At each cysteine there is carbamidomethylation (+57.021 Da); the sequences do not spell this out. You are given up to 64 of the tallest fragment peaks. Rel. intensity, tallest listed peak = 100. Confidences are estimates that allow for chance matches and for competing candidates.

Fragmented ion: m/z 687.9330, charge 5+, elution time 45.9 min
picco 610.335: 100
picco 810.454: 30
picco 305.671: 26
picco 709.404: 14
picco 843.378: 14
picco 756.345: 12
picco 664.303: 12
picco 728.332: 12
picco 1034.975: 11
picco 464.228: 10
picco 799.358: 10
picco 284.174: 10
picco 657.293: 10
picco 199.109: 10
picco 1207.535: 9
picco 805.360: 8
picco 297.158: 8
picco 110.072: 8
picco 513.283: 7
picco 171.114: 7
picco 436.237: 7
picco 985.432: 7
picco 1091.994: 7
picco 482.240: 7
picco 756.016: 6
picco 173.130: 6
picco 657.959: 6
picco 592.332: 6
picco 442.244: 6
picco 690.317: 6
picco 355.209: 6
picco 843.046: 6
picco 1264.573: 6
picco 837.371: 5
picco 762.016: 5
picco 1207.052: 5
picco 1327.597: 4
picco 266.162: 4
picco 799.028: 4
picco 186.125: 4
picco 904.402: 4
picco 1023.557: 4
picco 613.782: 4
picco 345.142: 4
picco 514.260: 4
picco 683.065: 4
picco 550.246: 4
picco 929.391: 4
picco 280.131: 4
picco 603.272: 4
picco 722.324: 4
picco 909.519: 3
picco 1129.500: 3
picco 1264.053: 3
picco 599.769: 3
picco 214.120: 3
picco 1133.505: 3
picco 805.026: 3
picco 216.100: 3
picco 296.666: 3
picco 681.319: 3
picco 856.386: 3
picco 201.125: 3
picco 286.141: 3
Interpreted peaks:
284.174: y2
355.209: y3
442.244: y4
513.283: y5
610.335: y6
305.671: y6²⁺
709.404: y7
810.454: y8
909.519: y9
1023.557: y10
199.109: b2
286.141: b3
514.260: b5
985.432: b9
550.246: b10²⁺
1327.597: b12
664.303: b12²⁺
657.293: b17³⁺
1034.975: b18²⁺
690.317: b18³⁺
1091.994: b19²⁺
728.332: b19³⁺
762.016: b20³⁺
1207.052: b21²⁺
805.026: b21³⁺
1264.053: b22²⁺
843.046: b22³⁺
266.162: y2-H2O
592.332: y6-H2O
296.666: y6-H2O²⁺
297.158: y6-NH3²⁺
1133.505: b20-H2O²⁺
171.114: a2
173.130: int. SL-CO
186.125: int. VN-CO
201.125: int. SL
214.120: int. VN
216.100: int. NT
345.142: int. NTE
464.228: int. PASAH
110.072: imm H
805.360: b21³⁺ iso1
843.378: b22³⁺ iso1
ID: TPSLN[+0.9840]GYHNNLDPMHNYVNTENVTVPASAHK (favoured); else TPSLNGYHNN[+0.9840]LDPMHNYVNTENVTVPASAHK (outside chance)
The doubt is over which residue is modified.
From protein: Fibroblast growth factor receptor substrate 2 (FRS2, Q8WU20) | Species: Homo sapiens | Observed mass: 3434.629 Da

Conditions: organism=Homo sapiens. The proteins were cleaved with trypsin. Tandem mass spectra were obtained by HCD.